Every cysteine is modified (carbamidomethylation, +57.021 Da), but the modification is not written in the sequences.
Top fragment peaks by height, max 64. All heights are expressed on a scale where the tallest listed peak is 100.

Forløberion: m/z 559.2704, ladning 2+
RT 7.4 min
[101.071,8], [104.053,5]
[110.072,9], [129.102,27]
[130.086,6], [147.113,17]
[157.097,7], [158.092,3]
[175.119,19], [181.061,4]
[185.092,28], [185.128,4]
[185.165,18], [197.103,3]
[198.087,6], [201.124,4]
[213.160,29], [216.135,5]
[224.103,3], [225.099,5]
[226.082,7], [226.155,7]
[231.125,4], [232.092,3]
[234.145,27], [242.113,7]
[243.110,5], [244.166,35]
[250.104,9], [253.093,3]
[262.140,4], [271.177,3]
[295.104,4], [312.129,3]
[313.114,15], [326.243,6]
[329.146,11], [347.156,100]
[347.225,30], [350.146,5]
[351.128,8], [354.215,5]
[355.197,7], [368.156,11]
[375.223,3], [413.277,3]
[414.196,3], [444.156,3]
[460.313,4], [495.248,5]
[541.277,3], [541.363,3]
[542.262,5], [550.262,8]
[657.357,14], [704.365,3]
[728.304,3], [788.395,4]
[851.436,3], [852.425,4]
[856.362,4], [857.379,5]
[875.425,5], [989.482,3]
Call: QNSMVGEQPK - secure, 99%
Elemental formula: C45H76N14O17S
Error: +2.6 ppm
Bonds covered: 6 of 9
Protein: Uncharacterized protein (CHLRE_10g450450v5, A0A2K3DB52)
Residues: 314-323
Observed mass: 1116.526 Da
Peak identities:
* 147.113 = y1 +K
* 244.166 = y2 +P
* 657.357 = y6
* 788.395 = y7 +M
* 875.425 = y8 +S
* 989.482 = y9 +N
* 495.248 = y9²⁺
* 243.110 = b2 +QN
* 129.102 = y1-H2O
* 130.086 = y1-NH3
* 226.155 = y2-H2O
* 354.215 = y3-H2O
* 355.197 = y3-NH3
* 225.099 = b2-H2O
* 226.082 = b2-NH3
* 312.129 = b3-H2O
* 313.114 = b3-NH3
* 444.156 = b4-NH3
* 728.304 = b7-H2O
* 856.362 = b8-H2O
* 101.071 = a1
* 550.262 = prec-H2O²⁺
* 414.196 = internal VGEQ
* 104.053 = M immonium

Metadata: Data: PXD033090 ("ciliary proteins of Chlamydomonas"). The sample was taken from Chlamydomonas reinhardtii. Conditions of this sample: strain: 21gr (CC-1690, mt+); genotype: wild type; material: cilia. Protease for the digest: trypsin. Instrument: Q Exactive HF; fragmentation: HCD.